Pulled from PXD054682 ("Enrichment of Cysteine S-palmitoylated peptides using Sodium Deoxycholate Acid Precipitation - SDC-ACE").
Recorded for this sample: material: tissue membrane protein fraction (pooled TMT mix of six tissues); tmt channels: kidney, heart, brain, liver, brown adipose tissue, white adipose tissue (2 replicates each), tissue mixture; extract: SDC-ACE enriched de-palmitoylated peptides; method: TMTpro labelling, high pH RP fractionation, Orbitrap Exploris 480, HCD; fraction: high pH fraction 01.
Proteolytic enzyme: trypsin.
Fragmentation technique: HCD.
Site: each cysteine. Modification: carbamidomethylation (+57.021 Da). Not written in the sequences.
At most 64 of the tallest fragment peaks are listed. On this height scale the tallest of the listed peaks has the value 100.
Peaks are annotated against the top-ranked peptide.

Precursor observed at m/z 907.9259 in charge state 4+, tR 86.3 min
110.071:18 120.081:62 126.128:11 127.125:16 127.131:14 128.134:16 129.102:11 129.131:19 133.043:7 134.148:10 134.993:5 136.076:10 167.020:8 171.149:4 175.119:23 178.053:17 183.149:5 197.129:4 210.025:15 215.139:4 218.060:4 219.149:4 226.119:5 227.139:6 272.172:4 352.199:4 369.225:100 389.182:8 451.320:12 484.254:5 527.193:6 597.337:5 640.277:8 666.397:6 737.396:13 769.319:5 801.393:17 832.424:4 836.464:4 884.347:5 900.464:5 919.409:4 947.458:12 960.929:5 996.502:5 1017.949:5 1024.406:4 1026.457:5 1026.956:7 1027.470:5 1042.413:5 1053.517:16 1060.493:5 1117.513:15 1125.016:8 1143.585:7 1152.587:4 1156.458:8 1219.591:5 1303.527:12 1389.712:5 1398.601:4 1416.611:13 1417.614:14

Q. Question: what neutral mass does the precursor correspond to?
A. Mass (neutral) 3627.674 Da, computed as (m/z − 1.00728) × 4.

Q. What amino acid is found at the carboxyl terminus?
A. Arginine [R].

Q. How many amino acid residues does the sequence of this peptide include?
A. It has 31 residues.

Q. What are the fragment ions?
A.
* 175.12 = y1
* 272.17 = y2
* 369.23 = y3
* 484.25 = y4
* 597.34 = y5
* 801.39 = y7
* 900.46 = y8
* 1060.49 = y9
* 1117.51 = y10
* 527.19 = b4
* 640.28 = b5
* 769.32 = b6
* 884.35 = b7
* 1042.41 = b9
* 1156.46 = b10
* 1303.53 = b11
* 1416.61 = b12
* 1026.46 = b17++
* 352.20 = y3-NH3
* 737.40 = y7-CH4SO
* 836.46 = y8-CH4SO
* 1053.52 = y10-CH4SO
* 1152.59 = y11-CH4SO
* 1024.41 = b9-H2O
* 1398.60 = b12-H2O
* 960.93 = b16-NH3++
* 1017.95 = b17-NH3++
* 1125.02 = b19-NH3++
* 197.13 = LT-H2O internal
* 215.14 = LT internal
* 218.06 = GC internal
* 110.07 = imm(H)
* 120.08 = imm(F)
* 133.04 = imm(C(cam))
* 136.08 = imm(Y)
* 1026.96 = b17++ M+1
* 1417.61 = b12 M+1

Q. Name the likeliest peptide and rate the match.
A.
1. EEMHLEDSANFIKYETNLTFVGCVGM[+15.9949]LDPPR: almost certain, 99%